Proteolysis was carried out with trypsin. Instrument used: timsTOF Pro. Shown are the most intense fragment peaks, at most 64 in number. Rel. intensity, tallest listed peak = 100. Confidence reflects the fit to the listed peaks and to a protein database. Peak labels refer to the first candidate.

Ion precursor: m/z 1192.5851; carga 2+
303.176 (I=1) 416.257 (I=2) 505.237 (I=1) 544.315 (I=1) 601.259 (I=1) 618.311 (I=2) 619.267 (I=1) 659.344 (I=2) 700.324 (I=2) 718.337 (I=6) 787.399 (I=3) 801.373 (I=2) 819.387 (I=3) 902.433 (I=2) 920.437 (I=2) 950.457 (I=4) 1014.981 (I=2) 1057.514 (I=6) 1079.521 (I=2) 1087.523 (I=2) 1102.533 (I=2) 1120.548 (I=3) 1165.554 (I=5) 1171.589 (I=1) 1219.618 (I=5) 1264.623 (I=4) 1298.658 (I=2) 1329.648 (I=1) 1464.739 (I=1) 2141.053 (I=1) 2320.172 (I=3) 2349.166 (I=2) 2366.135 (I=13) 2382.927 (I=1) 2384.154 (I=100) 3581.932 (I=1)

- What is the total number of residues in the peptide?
  The peptide is 21 residues long.

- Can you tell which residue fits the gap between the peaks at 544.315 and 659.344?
  Subtraction gives 115.029, which matches the residue mass of aspartate (D) (115.027).

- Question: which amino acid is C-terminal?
  Arginine, written R.

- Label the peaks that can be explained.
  {"303.176": "y2", "416.257": "y3", "544.315": "y4", "601.259": "b6-18", "619.267": "b6", "659.344": "y5", "700.324": "b7-18", "718.337": "b7", "787.399": "y6", "801.373": "b8-18", "819.387": "b8", "902.433": "b9-18", "920.437": "b9", "950.457": "y7", "1102.533": "b11-18", "1120.548": "b11", "1165.554": "y9", "1219.618": "b12", "1264.623": "y10", "1464.739": "y12", "2141.053": "y18", "2384.154": "precursor"}

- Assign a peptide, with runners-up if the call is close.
  AATIM[Oxidation]DVTTSLVSQYQDQLQR
Probability correct: 0.99

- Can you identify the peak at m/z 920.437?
  The peak at m/z 920.437 is the ion b9, which here means the first 9 residues (AATIMDVTT), charge 1+.

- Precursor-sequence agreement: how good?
  From the calculated m/z, 1192.5917, an error of -5.6 ppm follows.

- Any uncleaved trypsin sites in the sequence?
  Missed sites: 0.